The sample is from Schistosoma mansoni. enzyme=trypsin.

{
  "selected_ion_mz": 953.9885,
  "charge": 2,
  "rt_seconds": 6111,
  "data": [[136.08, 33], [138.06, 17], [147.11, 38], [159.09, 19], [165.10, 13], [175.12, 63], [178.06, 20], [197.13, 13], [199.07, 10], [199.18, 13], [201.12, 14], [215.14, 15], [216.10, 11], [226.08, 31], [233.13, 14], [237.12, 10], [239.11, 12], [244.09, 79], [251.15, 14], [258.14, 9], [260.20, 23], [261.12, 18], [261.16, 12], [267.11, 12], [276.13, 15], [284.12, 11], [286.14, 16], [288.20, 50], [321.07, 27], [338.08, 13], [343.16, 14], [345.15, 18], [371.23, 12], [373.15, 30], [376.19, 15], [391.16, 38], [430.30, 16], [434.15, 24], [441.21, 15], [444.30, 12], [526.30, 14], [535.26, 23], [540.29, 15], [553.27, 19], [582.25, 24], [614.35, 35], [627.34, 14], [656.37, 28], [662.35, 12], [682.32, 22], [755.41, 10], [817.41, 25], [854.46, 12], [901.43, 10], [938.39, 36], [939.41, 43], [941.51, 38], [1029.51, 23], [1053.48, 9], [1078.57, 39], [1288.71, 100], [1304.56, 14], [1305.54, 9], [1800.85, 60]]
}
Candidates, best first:
1) ENFLDPLHSVQTHELK, near certain
Elemental formula: C85H131N23O27; Calculated monoisotopic mass: 1905.9585 Da; Bond coverage: 11 of 15; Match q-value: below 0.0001; Neutral mass: 1905.962 Da; Stretches of unproven order: E1-N2, L4-D5, P6-L7, H13-E14
Assignments:
y11 1288.71
b2 244.09
y9 1078.57
y1 147.11
b3 391.16
y8 941.51
b2-H2O 226.08
b3-H2O 373.15
y2 260.20
int(FLD) 376.19
y5 627.34
y4 526.30
y3-H2O 371.23
y7 854.46
a2 216.10
y6 755.41
b9 1053.48